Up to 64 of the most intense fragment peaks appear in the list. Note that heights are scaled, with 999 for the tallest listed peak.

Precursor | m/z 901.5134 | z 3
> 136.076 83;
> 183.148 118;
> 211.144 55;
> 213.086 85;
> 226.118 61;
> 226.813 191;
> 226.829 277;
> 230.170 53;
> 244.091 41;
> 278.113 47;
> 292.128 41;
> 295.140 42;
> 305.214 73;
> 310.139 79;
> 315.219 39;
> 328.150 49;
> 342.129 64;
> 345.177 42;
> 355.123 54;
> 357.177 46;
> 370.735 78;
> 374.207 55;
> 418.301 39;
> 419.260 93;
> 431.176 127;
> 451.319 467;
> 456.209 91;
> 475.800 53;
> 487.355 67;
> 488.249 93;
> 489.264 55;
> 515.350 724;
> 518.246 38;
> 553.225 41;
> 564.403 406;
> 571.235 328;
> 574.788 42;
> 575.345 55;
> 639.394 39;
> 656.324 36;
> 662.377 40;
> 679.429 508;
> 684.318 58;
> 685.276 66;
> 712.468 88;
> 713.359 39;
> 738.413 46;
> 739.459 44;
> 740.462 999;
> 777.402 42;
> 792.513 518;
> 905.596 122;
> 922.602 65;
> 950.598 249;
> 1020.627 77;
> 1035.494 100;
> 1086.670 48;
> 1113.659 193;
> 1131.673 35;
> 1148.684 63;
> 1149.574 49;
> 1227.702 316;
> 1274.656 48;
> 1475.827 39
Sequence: [+304.2071]-PLPQPIYNPTEQDIIDLK[+304.2071] (99%)
Formula: C112[13C]14H202N24[15N]4O36; Monoisotopic mass: 2701.5188 Da; Mass error: -0.1 ppm; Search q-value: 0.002; Specificity: one end was not made by the enzyme; Order not fixed by the main ion series: P1-L2, P3-Q4, P5-I6, P9-E11
Ion assignments: 740.462 b4, 515.350 b2, 792.513 y4, 679.429 y3, 451.319 y1, 564.403 y2, 571.235 PTEQD internal, 1227.702 b8, 950.598 b6, 1113.659 b7, 905.596 y5, 183.148 LP-CO internal, 488.249 PIYN internal, 456.209 PTEQ internal, 712.468 a4, 136.076 imm Y, 310.139 PTE-H2O internal, 1020.627 y6, 305.214 cleaved tag, 487.355 a2, 922.602 a6, 1148.684 y7, 226.118 PQ internal, 684.318 PTEQDI internal, 211.144 LP internal, 374.207 PIY internal, 328.150 PTE internal, 278.113 YN internal, 738.413 y10++, 357.177 QDI internal, 244.091 QD internal, 713.359 PQPIYN internal, 1475.827 y10

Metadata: Protease: trypsin. For these measurements the instrument was Orbitrap Fusion Lumos.